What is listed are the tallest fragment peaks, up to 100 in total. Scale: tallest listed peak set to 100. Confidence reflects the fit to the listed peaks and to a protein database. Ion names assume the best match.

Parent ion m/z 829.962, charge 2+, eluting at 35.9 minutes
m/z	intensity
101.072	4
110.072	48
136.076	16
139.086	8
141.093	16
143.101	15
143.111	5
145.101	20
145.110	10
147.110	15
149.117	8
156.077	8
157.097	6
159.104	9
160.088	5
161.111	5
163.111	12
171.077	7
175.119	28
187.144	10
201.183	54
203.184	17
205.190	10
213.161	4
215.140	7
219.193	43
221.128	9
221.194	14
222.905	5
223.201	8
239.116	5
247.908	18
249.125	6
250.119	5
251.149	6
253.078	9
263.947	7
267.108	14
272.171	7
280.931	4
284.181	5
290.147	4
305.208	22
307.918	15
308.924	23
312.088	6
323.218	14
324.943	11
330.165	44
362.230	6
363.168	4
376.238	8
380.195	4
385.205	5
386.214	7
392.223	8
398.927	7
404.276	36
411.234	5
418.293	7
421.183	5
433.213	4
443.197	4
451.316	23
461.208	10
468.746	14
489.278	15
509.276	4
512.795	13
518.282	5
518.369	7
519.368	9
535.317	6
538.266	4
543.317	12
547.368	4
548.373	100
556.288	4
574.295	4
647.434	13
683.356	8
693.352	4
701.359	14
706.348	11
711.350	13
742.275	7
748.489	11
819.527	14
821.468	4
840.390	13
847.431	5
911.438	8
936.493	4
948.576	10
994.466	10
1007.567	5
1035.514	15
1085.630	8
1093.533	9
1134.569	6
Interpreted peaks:
- 451.316: y1 +K[iTRAQ8plex]
- 548.373: y2 +P
- 647.434: y3 +V
- 748.489: y4 +T
- 819.527: y5 +A
- 948.576: y6 +E
- 1085.630: y7 +H
- 543.317: y7^2
- 215.140: b2 +TL
- 330.165: b3 +D
- 461.208: b4 +M
- 574.295: b5 +L
- 711.350: b6 +H
- 840.390: b7 +E
- 911.438: b8 +A
- 443.197: b4-18
- 556.288: b5-18
- 693.352: b6-18
- 994.466: b9-18
- 1093.533: b10-18
- 187.144: a2
- 433.213: a4
- 683.356: a6
- 380.195: internal LHE
- 110.072: imm H
Hits:
#1 TLDMLHEATVPK[iTRAQ8plex] [99%]
Modifications: an iTRAQ 8-plex tag on K12
Calculated mass: 1657.9016 Da
Protein: Translational activator GCN1 (C7M84_016804, A0A423SM26)
Observed mass: 1657.909 Da

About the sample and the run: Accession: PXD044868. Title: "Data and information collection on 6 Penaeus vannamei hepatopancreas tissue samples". The biological source of the sample is Penaeus vannamei. Sample details: material: hepatopancreas; treatment: white spot syndrome virus infection; time: 12 h post infection. The protein sample was treated with trypsin for digestion. Recorded on Q Exactive HF.